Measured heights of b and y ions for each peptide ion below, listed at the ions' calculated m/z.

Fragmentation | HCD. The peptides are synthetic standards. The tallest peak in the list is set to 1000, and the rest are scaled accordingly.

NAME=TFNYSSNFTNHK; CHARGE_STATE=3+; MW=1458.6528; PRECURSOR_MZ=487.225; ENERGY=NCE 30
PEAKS
* 147.1128 = 102 <y1>
* 249.1234 = 388 <b2>
* 284.1717 = 236 <y2>
* 323.6690 = 59 <y5^2+>
* 363.1663 = 155 <b3>
* 380.6905 = 67 <y6^2+>
* 398.2146 = 207 <y3>
* 424.2065 = 117 <y7^2+>
* 467.7225 = 292 <y8^2+>
* 499.2623 = 440 <y4>
* 526.2296 = 51 <b4>
* 549.2542 = 379 <y9^2+>
* 606.2756 = 351 <y10^2+>
* 646.3307 = 356 <y5>
* 679.8098 = 96 <y11^2+>
* 760.3737 = 274 <y6>
* 814.3366 = 16 <b7>
* 847.4057 = 537 <y7>
* 934.4377 = 1000 <y8>
* 1097.5011 = 95 <y9>

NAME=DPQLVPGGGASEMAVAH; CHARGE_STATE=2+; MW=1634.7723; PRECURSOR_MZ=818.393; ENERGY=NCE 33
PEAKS
* 156.0768 = 301 <y1>
* 213.0870 = 61 <b2>
* 227.1139 = 120 <y2>
* 326.1823 = 56 <y3>
* 341.1456 = 883 <b3>
* 397.2194 = 72 <y4>
* 454.2296 = 1000 <b4>
* 528.2599 = 103 <y5>
* 542.2480 = 65 <y12^2+>
* 553.2980 = 317 <b5>
* 657.3025 = 37 <y6>
* 744.3345 = 31 <y7>
* 815.3716 = 12 <y8>
* 872.3931 = 25 <y9>
* 929.4146 = 83 <y10>
* 986.4360 = 61 <y11>
* 1083.4888 = 691 <y12>
* 1182.5571 = 51 <y13>
* 1295.6412 = 18 <y14>

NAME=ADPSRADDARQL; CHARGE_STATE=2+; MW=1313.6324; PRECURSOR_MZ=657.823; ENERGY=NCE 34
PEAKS
* 132.1019 = 8 <y1>
* 260.1605 = 7 <y2>
* 416.2616 = 10 <y3>
* 472.7491 = 8 <y8^2+>
* 487.2987 = 204 <y4>
* 527.2573 = 36 <b5>
* 528.2469 = 27 <b10^2+>
* 564.7914 = 1000 <y10^2+>
* 602.3256 = 40 <y5>
* 713.3213 = 18 <b7>
* 788.3897 = 18 <y7>
* 828.3483 = 84 <b8>

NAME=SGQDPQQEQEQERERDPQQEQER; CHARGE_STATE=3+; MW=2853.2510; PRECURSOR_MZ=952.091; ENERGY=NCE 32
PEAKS
* 145.0608 = 34 <b2>
* 175.1190 = 223 <y1>
* 273.1194 = 43 <b3>
* 388.1463 = 74 <b4>
* 432.2201 = 70 <y3>
* 593.2840 = 81 <y9^2+>
* 657.8053 = 64 <y10^2+>
* 735.8558 = 82 <y11^2+>
* 817.3799 = 294 <y6>
* 864.4064 = 72 <y13^2+>
* 913.4066 = 30 <b15^2+>
* 914.4326 = 1000 <y7>
* 970.9201 = 808 <b16^2+>
* 1083.4757 = 45 <b18^2+>
* 1147.5050 = 98 <b19^2+>
* 1212.0264 = 53 <b20^2+>
* 1234.0632 = 81 <y19^2+>
* 1340.5769 = 47 <b22^2+>
* 1669.7048 = 38 <b14>

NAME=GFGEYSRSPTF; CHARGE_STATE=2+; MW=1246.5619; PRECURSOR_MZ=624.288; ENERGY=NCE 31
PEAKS
* 166.0863 = 280 <y1>
* 205.0972 = 465 <b2>
* 262.1186 = 329 <b3>
* 267.1339 = 46 <y2>
* 364.1867 = 147 <y3>
* 391.1612 = 86 <b4>
* 429.2112 = 35 <y7^2+>
* 442.6985 = 9 <b8^2+>
* 451.2187 = 72 <y4>
* 491.2249 = 20 <b9^2+>
* 522.2433 = 13 <y9^2+>
* 541.7487 = 38 <b10^2+>
* 554.2245 = 14 <b5>
* 595.7775 = 13 <y10^2+>
* 607.3198 = 133 <y5>
* 694.3519 = 567 <y6>
* 797.3577 = 119 <b7>
* 857.4152 = 1000 <y7>
* 884.3897 = 132 <b8>
* 986.4578 = 180 <y8>
* 1043.4792 = 948 <y9>
* 1082.4901 = 98 <b10>

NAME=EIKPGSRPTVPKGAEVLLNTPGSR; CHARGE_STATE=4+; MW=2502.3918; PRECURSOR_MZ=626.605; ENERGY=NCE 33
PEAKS
* 175.1190 = 66 <y1>
* 208.6162 = 119 <y4^2+>
* 243.1339 = 65 <b2>
* 259.1401 = 46 <y5^2+>
* 262.1510 = 13 <y2>
* 319.1725 = 60 <y3>
* 371.2289 = 22 <b3>
* 416.2252 = 820 <y4>
* 429.2456 = 17 <y8^2+>
* 468.2816 = 16 <b4>
* 473.6087 = 13 <b14^3+>
* 480.2719 = 11 <y14^3+>
* 516.6229 = 58 <b15^3+>
* 517.2729 = 313 <y5>
* 525.3031 = 52 <b5>
* 533.3062 = 83 <b10^2+>
* 543.3011 = 11 <y10^2+>
* 549.6457 = 90 <b16^3+>
* 581.8326 = 47 <b11^2+>
* 631.3158 = 1000 <y6>
* 645.8801 = 69 <b12^2+>
* 674.3908 = 29 <b13^2+>
* 709.9094 = 49 <b14^2+>
* 711.7307 = 215 <y21^3+>
* 719.9042 = 20 <y14^2+>
* 744.3999 = 707 <y7>
* 754.4290 = 90 <y22^3+>
* 774.4307 = 74 <b15^2+>
* 823.9648 = 65 <b16^2+>
* 857.4839 = 349 <y8>
* 880.5069 = 41 <b17^2+>
* 956.5524 = 65 <y9>
* 1065.6051 = 49 <b10>
* 1085.5950 = 28 <y10>
* 1213.6536 = 22 <y12>

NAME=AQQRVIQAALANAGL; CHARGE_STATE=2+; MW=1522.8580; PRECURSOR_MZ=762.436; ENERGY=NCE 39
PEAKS
* 132.1019 = 191 <y1>
* 189.1234 = 219 <y2>
* 200.1030 = 256 <b2>
* 260.1605 = 134 <y3>
* 328.1616 = 53 <b3>
* 374.2034 = 44 <y4>
* 412.7405 = 582 <b7^2+>
* 445.2405 = 20 <y5>
* 448.2591 = 892 <b8^2+>
* 483.7776 = 363 <b9^2+>
* 484.2627 = 322 <b4>
* 540.3196 = 44 <b10^2+>
* 558.3246 = 8 <y6>
* 575.8382 = 10 <b11^2+>
* 583.3311 = 191 <b5>
* 696.4152 = 334 <b6>
* 824.4737 = 320 <b7>
* 895.5108 = 333 <b8>
* 966.5479 = 1000 <b9>
* 1079.6320 = 253 <b10>
* 1150.6691 = 157 <b11>
* 1264.7120 = 64 <b12>
* 1324.7695 = 8 <y13>
* 1392.7706 = 6 <b14>

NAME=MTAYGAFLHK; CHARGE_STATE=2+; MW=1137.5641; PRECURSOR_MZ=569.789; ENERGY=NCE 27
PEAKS
* 147.1128 = 82 <y1>
* 233.0954 = 416 <b2>
* 284.1717 = 160 <y2>
* 304.1326 = 192 <b3>
* 336.6950 = 10 <y6^2+>
* 397.2558 = 65 <y3>
* 418.2267 = 122 <y7^2+>
* 453.7452 = 247 <y8^2+>
* 467.1959 = 33 <b4>
* 504.2691 = 310 <y9^2+>
* 524.2173 = 7 <b5>
* 544.3242 = 93 <y4>
* 615.3613 = 89 <y5>
* 672.3828 = 678 <y6>
* 742.3229 = 9 <b7>
* 835.4461 = 665 <y7>
* 906.4832 = 1000 <y8>
* 992.4658 = 60 <b9>
* 1007.5309 = 360 <y9>

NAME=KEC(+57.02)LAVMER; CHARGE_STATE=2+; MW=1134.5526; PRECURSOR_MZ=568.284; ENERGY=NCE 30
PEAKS
* 175.1190 = 266 <y1>
* 258.1448 = 114 <b2>
* 304.1616 = 48 <y2>
* 418.1755 = 111 <b3>
* 435.2020 = 185 <y3>
* 439.7148 = 32 <y7^2+>
* 531.2595 = 64 <b4>
* 534.2704 = 246 <y4>
* 602.2966 = 41 <b5>
* 605.3076 = 564 <y5>
* 701.3651 = 75 <b6>
* 718.3916 = 347 <y6>
* 832.4056 = 28 <b7>
* 878.4222 = 1000 <y7>
* 961.4482 = 47 <b8>
* 1007.4648 = 975 <y8>

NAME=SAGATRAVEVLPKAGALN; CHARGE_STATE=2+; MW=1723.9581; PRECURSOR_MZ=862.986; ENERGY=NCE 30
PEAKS
* 133.0608 = 30 <y1>
* 216.0979 = 19 <b3>
* 246.1448 = 33 <y2>
* 445.2405 = 48 <y5>
* 471.7538 = 37 <b10^2+>
* 573.3355 = 20 <y6>
* 670.3882 = 297 <y7>
* 676.3882 = 183 <b14^2+>
* 704.8990 = 77 <b15^2+>
* 714.3893 = 72 <b8>
* 740.4175 = 34 <b16^2+>
* 783.4723 = 107 <y8>
* 796.9596 = 62 <b17^2+>
* 843.4319 = 117 <b9>
* 942.5003 = 267 <b10>
* 1011.5833 = 30 <y10>
* 1055.5844 = 1000 <b11>
* 1280.7321 = 103 <b13>

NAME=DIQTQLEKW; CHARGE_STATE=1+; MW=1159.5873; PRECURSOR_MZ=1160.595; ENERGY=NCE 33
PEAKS
* 205.0972 = 21 <y1>
* 229.1183 = 324 <b2>
* 333.1921 = 503 <y2>
* 357.1768 = 1000 <b3>
* 458.2245 = 710 <b4>
* 462.2347 = 158 <y3>
* 575.3188 = 248 <y4>
* 586.2831 = 390 <b5>
* 699.3672 = 391 <b6>
* 703.3774 = 105 <y5>
* 804.4250 = 159 <y6>
* 828.4098 = 90 <b7>
* 932.4836 = 52 <y7>
* 956.5048 = 13 <b8>
* 1045.5676 = 38 <y8>

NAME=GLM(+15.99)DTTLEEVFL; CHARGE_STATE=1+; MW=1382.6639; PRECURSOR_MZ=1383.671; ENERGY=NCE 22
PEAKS
* 433.1751 = 9 <b4>
* 534.2228 = 26 <b5>
* 635.2705 = 36 <b6>
* 748.3546 = 121 <b7>
* 749.4080 = 24 <y6>
* 850.4557 = 20 <y7>
* 877.3972 = 162 <b8>
* 951.5034 = 10 <y8>
* 1006.4398 = 338 <b9>
* 1105.5082 = 1000 <b10>
* 1213.5657 = 10 <y10>
* 1252.5765 = 445 <b11>